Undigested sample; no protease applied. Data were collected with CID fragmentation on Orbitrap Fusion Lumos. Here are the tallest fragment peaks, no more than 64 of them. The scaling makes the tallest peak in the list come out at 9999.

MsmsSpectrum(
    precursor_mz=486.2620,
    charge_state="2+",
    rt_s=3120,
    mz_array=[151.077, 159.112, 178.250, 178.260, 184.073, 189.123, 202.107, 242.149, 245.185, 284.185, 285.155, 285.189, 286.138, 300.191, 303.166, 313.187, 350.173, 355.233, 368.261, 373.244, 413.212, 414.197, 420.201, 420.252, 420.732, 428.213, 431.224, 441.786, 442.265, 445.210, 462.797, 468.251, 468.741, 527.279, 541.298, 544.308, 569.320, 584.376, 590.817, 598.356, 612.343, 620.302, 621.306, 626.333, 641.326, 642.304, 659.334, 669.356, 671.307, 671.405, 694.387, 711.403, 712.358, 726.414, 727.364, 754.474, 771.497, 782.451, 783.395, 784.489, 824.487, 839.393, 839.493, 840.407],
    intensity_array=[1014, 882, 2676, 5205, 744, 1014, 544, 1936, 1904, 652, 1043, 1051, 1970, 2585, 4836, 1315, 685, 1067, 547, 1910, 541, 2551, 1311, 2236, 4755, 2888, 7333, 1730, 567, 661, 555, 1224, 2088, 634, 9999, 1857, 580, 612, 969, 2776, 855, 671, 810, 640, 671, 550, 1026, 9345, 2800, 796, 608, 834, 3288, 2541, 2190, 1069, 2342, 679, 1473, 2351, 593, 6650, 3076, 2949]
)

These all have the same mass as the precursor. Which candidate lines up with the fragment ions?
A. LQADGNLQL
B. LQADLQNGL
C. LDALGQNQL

Final answer: B, LQADLQNGL. Count the b and y ions that match: 8 for A, 11 for B and 2 for C.

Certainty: very strong
Fragment matches:
  189.12 y2
  242.15 b2
  285.16 y3-H2O
  285.19 a3
  286.14 y3-NH3
  303.17 y3
  313.19 b3
  413.21 y4-H2O
  414.20 y4-NH3
  428.21 b4
  431.22 y4
  527.28 y5-NH3
  541.30 b5
  544.31 y5
  641.33 y6-H2O
  642.30 y6-NH3
  659.33 y6
  669.36 b6
  712.36 y7-H2O
  783.40 b7
Probable second peptide in the scan: KLAEGVQLL, 2+, precursor 485.80. Ions: y2 245.19, y3 373.24, b4 442.27, b6 598.36, b7 726.41, b8 839.49